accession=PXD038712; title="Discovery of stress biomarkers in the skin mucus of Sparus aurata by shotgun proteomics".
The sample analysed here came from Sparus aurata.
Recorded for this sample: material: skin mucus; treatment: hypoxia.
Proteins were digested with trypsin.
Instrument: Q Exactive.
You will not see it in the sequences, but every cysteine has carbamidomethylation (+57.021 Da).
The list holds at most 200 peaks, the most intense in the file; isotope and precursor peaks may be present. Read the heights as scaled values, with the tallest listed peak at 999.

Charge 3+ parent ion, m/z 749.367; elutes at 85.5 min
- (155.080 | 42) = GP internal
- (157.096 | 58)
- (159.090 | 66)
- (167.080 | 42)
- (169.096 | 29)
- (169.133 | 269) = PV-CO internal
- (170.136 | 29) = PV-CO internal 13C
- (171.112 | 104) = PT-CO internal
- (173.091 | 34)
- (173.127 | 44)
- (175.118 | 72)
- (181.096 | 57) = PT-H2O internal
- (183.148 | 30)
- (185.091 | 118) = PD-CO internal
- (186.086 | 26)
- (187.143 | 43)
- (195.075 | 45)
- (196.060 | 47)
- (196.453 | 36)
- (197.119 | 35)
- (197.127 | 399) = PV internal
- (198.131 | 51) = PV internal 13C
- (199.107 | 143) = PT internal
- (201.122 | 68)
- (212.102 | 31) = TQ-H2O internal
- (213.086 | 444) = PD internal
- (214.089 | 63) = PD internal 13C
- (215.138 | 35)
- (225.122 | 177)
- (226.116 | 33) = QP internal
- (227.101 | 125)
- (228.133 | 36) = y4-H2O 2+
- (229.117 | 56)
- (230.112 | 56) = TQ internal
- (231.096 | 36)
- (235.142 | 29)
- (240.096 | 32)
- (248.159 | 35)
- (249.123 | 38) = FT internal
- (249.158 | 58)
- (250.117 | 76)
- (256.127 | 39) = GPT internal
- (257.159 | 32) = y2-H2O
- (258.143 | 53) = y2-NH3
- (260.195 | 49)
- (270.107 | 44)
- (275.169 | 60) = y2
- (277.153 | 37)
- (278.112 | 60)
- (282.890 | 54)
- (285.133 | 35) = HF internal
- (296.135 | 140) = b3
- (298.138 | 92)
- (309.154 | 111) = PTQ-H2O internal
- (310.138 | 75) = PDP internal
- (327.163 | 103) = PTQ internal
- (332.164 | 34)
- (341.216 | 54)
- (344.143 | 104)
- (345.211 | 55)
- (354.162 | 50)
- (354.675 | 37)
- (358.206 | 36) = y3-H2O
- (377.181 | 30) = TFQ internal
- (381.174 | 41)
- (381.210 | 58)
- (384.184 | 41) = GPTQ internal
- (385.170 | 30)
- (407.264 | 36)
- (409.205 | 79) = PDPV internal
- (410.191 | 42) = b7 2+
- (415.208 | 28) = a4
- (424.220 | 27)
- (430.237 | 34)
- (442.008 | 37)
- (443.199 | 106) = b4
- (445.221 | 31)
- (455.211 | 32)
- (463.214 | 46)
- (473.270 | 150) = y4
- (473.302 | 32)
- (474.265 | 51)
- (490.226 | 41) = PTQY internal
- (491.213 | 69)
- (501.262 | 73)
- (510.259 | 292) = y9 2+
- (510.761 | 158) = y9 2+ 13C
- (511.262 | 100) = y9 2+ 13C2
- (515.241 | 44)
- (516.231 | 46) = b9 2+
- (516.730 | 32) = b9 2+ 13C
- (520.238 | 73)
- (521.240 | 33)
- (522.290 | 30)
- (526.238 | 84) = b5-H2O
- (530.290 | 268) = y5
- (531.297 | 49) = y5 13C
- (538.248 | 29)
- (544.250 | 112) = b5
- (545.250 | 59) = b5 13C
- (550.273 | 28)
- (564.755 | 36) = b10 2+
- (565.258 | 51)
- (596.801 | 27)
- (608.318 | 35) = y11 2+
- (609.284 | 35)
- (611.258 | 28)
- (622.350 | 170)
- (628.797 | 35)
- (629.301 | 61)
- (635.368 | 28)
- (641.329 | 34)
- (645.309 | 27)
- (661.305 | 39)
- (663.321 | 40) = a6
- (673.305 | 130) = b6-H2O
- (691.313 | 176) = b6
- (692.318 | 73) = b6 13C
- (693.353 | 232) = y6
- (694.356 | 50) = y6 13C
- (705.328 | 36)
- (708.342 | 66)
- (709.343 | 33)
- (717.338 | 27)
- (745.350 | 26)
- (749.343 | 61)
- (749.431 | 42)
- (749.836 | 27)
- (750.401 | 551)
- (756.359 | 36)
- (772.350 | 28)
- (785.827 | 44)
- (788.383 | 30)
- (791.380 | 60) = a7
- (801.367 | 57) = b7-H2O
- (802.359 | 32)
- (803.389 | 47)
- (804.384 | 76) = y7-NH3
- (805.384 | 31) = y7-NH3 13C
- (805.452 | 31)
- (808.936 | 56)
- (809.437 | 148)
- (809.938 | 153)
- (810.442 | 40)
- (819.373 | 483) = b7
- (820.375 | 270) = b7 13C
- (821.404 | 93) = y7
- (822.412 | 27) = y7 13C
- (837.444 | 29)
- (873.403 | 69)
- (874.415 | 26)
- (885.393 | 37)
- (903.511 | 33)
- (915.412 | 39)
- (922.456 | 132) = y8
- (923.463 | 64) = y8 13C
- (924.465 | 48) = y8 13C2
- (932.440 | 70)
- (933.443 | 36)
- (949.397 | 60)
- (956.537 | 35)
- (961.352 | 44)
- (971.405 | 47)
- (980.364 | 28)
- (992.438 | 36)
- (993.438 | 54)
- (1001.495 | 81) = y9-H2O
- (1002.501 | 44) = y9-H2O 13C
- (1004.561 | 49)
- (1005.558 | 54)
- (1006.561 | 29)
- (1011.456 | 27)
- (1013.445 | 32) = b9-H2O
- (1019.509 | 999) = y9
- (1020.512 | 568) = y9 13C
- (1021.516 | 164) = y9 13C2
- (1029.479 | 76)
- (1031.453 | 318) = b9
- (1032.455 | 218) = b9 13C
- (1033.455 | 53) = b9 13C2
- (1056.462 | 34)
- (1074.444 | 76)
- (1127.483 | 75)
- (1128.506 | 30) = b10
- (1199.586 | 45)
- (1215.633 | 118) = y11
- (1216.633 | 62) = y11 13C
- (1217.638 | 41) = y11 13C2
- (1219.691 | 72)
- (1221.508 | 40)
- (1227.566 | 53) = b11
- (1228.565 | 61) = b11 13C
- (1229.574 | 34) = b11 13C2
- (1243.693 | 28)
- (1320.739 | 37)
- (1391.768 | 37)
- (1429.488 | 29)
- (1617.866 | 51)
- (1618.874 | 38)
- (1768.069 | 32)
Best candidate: ASHFTFQPDPVPTQYGPTQK
P(correct): 0.99
Elemental formula: C103H148N26O31 | Calculated monoisotopic mass: 2245.0804 Da | Matched intensity: 59% | Backbone bonds with an ion: 14 of 19 | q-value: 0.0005 | Protein: 2-oxoisovalerate dehydrogenase subunit beta, mitochondrial (BCKDHB, A0A671WER6) | Residues: 51-70 | Measured neutral mass: 2245.079 Da | Termini: one end was not made by the enzyme | Order taken from the database: A1-H3, P8-D9, P17-T18, Q19-K20